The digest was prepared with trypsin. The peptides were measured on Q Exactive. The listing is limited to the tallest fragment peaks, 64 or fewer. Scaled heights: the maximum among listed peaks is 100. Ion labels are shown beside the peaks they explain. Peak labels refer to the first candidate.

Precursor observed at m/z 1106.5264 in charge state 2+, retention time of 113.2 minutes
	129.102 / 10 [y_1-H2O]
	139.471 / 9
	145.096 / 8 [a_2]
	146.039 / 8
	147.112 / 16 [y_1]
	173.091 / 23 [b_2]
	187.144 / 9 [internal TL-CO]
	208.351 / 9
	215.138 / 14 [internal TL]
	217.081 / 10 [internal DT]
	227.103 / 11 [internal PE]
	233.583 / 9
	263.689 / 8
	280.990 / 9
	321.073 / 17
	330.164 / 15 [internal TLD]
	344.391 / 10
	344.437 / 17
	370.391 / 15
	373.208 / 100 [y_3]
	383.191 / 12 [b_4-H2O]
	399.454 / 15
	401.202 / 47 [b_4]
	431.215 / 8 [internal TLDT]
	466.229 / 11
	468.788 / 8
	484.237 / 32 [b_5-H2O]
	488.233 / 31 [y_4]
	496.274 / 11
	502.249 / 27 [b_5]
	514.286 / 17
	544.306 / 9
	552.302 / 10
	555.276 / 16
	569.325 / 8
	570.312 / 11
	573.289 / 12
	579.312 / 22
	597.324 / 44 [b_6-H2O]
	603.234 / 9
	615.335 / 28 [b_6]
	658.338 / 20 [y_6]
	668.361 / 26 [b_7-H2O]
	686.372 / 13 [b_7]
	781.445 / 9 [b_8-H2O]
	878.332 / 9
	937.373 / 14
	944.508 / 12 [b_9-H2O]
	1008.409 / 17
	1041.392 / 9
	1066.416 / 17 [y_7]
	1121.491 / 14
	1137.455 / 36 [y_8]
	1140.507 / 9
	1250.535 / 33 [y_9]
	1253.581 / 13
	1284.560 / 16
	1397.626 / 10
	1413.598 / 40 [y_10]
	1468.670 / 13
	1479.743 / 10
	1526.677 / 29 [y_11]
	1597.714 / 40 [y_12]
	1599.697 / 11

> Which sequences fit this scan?
1. ATLDTLALYLAC[Glutathione]GIDPEK	fairly high, 90%

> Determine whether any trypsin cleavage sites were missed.
No, none.